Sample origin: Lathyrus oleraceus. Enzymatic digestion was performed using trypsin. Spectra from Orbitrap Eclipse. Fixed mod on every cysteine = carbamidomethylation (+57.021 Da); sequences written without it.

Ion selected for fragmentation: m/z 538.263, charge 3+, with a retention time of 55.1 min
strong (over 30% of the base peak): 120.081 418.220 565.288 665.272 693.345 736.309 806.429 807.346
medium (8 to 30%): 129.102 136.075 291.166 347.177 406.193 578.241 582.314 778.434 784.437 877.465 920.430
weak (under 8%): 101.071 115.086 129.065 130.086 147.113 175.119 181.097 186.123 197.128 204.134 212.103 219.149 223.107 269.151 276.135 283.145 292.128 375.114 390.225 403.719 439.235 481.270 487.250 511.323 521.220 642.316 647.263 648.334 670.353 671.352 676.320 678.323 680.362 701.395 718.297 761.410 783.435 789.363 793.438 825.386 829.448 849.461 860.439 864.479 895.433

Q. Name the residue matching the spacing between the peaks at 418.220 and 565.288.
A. It works out to 147.068, which fits phenylalanine (F) (residue mass 147.068).

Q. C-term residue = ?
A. The residue is lysine (K).

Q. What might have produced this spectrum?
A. RNFFQLAASGDDSGK
Certainty: 99%

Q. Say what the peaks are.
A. 101.071 Q immonium | 120.081 F immonium | 129.102 y1-H2O | 130.086 y1-NH3 | 147.113 y1 | 186.123 y2-H2O | 204.134 y2 | 276.135 internal FQ | 283.145 b4(2+) | 291.166 y3 | 347.177 b5(2+) | 375.114 internal SGDD | 390.225 a3 | 403.719 b6(2+) | 406.193 y4 | 418.220 b3 | 439.235 b7(2+) | 521.220 y5 | 565.288 b4 | 578.241 y6 | 647.263 y7-H2O | 665.272 y7 | 676.320 b5-NH3 | 693.345 b5 | 718.297 y8-H2O | 736.309 y8 | 778.434 a6 | 806.429 b6 | 807.346 y9 | 860.439 b7-NH3 | 877.465 b7 | 920.430 y10

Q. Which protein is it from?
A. Cohesin loading factor Ssl3 (KIW84_075504, A0A9D4VWW2, Pisum sativum), residues 206 to 220.

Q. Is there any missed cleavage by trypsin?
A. Missed sites: 1, after R1.